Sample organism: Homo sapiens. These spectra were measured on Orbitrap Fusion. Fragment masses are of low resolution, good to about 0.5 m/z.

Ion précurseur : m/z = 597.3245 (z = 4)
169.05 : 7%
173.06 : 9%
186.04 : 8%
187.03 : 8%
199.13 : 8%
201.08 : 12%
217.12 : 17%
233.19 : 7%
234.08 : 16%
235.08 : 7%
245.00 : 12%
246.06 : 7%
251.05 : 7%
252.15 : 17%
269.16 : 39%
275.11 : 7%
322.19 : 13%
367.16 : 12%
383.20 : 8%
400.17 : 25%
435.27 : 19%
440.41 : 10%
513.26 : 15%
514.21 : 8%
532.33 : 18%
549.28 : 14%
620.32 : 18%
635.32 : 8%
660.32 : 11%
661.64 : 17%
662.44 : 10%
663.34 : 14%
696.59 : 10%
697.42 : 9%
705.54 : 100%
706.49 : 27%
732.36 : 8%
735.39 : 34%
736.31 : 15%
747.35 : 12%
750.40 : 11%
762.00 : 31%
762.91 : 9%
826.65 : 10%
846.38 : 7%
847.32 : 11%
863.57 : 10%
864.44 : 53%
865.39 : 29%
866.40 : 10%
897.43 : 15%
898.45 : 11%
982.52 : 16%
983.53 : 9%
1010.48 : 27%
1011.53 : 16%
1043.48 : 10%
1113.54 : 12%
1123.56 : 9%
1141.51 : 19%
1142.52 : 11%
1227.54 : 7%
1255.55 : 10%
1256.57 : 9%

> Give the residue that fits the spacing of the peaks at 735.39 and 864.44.
The step is 129.05; glutamate (E) has residue mass 129.04 and matches it.

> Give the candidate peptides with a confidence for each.
K(+8)GQLNADEISLR(+10)PAQSFLMNK(+8) (prob. 0.99)

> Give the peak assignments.
705.54 [y12++], 864.44 [b8], 269.16 [y2], 735.39 [b7], 762.00 [y13++], 865.39 [b8 isotope], 400.17 [y3], 435.27 [b4], 620.32 [b6], 532.33 [b5-NH3], 252.15 [y2-NH3], 736.31 [b7 isotope], 513.26 [y4], 663.34 [b12-H2O++ or b18+++], 549.28 [b5], 322.19 [b3], 747.35 [y6], 660.32 [y5], 1043.48 [y9], 826.65 [y14++], 383.20 [y3-NH3], 275.11 [b5++], 846.38 [b8-H2O], 251.05 [y2-H2O]

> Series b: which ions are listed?
b3, b4, b5, b6, b7 and b8.

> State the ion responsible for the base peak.
For m/z 705.54, the assignment is y12++: the last 12 residues (SLRPAQSFLMNK), charge 2+.

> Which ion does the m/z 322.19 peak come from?
The peak at m/z 322.19 comes from b3, that is, the first 3 residues (KGQ), charge 1+.